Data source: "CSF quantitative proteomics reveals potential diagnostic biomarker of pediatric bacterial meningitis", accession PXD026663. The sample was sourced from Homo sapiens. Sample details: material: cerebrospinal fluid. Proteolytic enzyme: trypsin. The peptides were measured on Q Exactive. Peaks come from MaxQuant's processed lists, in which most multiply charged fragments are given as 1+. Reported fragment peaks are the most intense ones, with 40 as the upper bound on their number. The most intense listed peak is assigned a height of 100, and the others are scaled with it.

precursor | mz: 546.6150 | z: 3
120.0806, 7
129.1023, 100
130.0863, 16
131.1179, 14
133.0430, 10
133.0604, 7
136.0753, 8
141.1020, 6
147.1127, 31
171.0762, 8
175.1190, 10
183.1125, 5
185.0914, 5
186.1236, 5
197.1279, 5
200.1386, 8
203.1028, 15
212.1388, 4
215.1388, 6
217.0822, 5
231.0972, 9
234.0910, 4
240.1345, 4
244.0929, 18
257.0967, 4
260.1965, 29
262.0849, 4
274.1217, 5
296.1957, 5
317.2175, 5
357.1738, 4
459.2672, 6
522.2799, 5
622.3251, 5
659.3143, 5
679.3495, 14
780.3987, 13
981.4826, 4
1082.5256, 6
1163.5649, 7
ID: AKDQLTC[Carbamidomethyl]NK[Carbamidomethyl]FDLK (25%); alternatively AKDQLTC[Carbamidomethyl]NKFD[Carbamidomethyl]LK (15%)
Too few site-determining ions to place the modification firmly.
Neutral mass: 1636.823 Da
Annotation under the best match:
120.0806, 7 "F immonium"
129.1023, 100 "y1-H2O"
130.0863, 16 "y1-NH3"
131.1179, 14 "none"
133.0430, 10 "C(cam) immonium"
133.0604, 7 "none"
136.0753, 8 "none"
141.1020, 6 "none"
147.1127, 31 "y1"
171.0762, 8 "none"
175.1190, 10 "none"
183.1125, 5 "b2-NH3"
185.0914, 5 "none"
186.1236, 5 "none"
197.1279, 5 "none"
200.1386, 8 "b2"
203.1028, 15 "none"
212.1388, 4 "none"
215.1388, 6 "none"
217.0822, 5 "none"
231.0972, 9 "none"
234.0910, 4 "none"
240.1345, 4 "none"
244.0929, 18 "none"
257.0967, 4 "none"
260.1965, 29 "y2"
262.0849, 4 "none"
274.1217, 5 "none"
296.1957, 5 "none"
317.2175, 5 "none"
357.1738, 4 "DQL internal"
459.2672, 6 "none"
522.2799, 5 "none"
622.3251, 5 "none"
659.3143, 5 "none"
679.3495, 14 "none"
780.3987, 13 "none"
981.4826, 4 "y7"
1082.5256, 6 "y8"
1163.5649, 7 "none"